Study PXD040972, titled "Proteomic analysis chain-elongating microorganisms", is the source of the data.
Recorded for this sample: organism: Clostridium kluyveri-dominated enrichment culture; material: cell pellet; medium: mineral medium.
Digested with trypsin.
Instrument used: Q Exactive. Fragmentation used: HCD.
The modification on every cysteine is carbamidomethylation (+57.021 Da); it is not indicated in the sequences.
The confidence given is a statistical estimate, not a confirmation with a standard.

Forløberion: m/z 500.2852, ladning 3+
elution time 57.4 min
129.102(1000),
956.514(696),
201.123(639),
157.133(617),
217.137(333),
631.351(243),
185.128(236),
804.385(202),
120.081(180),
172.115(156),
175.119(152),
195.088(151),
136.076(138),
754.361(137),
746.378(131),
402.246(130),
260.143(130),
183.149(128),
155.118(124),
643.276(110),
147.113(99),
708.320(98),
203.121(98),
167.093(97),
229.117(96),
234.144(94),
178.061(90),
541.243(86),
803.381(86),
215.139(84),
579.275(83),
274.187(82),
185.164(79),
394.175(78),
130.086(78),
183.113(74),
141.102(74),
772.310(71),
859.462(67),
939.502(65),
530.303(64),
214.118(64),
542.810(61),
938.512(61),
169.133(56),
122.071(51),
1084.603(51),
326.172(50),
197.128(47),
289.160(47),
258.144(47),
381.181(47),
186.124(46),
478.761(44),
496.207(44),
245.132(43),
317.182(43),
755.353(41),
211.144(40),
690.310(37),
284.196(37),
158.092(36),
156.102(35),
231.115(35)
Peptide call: ALVMKPIDTQLNR
Confidence: 99%
Calculated mass: 1497.8337 Da
Error: +0.0 ppm
Explained intensity: 32%
Backbone bonds with an ion: 11 of 12
Ions assigned:
y1: 175.119
y2: 289.160
y3: 402.246
y4: 530.303
y5: 631.351
y6: 746.378
y7: 859.462
y8: 956.514
y8 2+: 478.761
y9: 1084.603
y9 2+: 542.810
b2: 185.128
b3: 284.196
y1-NH3: 158.092
y8-H2O: 938.512
a2: 157.133
internal-PID: 326.172